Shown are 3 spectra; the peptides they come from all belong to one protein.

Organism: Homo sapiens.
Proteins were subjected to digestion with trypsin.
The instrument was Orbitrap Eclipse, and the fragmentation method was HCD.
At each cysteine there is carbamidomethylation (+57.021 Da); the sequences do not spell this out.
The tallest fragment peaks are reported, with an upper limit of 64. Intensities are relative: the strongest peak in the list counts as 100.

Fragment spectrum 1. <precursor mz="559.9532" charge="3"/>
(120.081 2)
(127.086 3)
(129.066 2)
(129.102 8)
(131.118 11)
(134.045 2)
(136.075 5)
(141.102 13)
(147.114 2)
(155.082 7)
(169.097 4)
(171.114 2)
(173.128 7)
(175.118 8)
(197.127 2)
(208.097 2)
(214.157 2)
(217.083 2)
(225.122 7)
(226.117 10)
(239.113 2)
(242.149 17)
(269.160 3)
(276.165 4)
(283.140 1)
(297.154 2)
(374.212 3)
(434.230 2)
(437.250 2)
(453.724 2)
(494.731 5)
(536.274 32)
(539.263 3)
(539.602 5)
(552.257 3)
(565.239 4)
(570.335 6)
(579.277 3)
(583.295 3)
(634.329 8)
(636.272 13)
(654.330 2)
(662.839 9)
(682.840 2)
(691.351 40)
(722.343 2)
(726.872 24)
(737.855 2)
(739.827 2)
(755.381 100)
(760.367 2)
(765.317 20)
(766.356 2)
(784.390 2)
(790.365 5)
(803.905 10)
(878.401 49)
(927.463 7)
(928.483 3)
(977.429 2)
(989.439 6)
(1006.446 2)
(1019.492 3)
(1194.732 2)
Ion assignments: y1 at 175.118; y4 at 374.212; y6 at 570.335; y9 at 927.463; y12^2 at 634.329; y13^2 at 662.839; y14^2 at 691.351; y15^2 at 726.872; y16^2 at 755.381; y17^2 at 803.905; y17^3 at 536.274; b2 at 169.097; b3 at 226.117; b4 at 297.154; y13-NH3^2 at 654.330; y14-NH3^2 at 682.840; a2 at 141.102; a4 at 269.160; internal PG-CO at 127.086; internal GA at 129.066; internal PG at 155.082; internal PV at 197.127; internal PGAG at 283.140
Top hit: APGAGGPSRPEMPVGAAR, confident
Another precursor seems to contribute: LQLEACETR [z=2] - b2 at 242.149; y2 at 276.165; y4 at 565.239; y5 at 636.272; y6 at 765.317; y7 at 878.401

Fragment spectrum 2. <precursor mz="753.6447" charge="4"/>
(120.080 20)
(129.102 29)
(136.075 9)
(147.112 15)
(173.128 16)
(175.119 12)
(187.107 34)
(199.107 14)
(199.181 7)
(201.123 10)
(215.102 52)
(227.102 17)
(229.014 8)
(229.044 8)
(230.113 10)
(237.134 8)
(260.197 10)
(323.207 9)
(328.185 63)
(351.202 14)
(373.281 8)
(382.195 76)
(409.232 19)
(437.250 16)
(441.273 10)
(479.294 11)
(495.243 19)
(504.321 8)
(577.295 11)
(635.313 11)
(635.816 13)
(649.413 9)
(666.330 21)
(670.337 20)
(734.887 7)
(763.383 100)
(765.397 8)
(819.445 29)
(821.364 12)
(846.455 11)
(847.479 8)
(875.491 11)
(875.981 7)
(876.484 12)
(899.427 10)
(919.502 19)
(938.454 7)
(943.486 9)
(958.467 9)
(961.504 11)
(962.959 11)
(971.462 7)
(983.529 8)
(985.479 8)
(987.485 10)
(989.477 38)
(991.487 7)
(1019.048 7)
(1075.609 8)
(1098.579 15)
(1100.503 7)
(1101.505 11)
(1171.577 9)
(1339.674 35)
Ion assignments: y1 at 175.119; y3 at 409.232; y6 at 666.330; y7 at 763.383; y7^2 at 382.195; y9 at 989.477; y9^2 at 495.243; y13 at 1339.674; y13^2 at 670.337; y16^2 at 819.445; y17^2 at 875.981; y18^2 at 919.502; y19^2 at 983.529; y20^2 at 1019.048; b2 at 215.102; b3 at 328.185; b4 at 441.273; y9-H2O at 971.462; a2 at 187.107; internal SI-CO at 173.128; internal PE-CO at 199.107; internal SI at 201.123; internal PE at 227.102; internal TQ at 230.113; internal PGPV at 351.202; internal PGPVPE at 577.295; y17^2 M+1 at 876.484
Top hit: DVLITQM[Oxidation]GTAQSIGLKPGPVPEPGAEPHR, confident

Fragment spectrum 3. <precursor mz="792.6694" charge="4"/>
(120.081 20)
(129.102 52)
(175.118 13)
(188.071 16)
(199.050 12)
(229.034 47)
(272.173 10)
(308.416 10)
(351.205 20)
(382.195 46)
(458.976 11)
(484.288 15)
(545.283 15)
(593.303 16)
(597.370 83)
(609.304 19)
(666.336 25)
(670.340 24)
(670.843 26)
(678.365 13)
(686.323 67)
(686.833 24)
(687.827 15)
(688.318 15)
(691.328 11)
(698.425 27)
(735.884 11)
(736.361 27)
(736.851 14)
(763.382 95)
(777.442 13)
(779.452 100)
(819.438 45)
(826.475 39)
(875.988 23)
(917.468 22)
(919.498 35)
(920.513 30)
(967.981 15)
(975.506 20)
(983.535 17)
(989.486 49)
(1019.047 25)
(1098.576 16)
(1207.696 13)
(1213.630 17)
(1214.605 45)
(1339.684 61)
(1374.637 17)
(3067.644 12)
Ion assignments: y1 at 175.118; y5 at 609.304; y6 at 666.336; y7 at 763.382; y7^2 at 382.195; y9 at 989.486; y11^2 at 593.303; y13 at 1339.684; y13^2 at 670.340; y16^2 at 819.438; y17^2 at 875.988; y18^2 at 919.498; y19^2 at 983.535; y20^2 at 1019.047; b4 at 484.288; b5 at 597.370; b6 at 698.425; b7 at 826.475; internal PGPV at 351.205; y13^2 M+1 at 670.843
Top hit: RDVLITQM[Oxidation]GTAQSIGLKPGPVPEPGAEPHR, confident

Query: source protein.
Protein bassoon (BSN, Q9UPA5).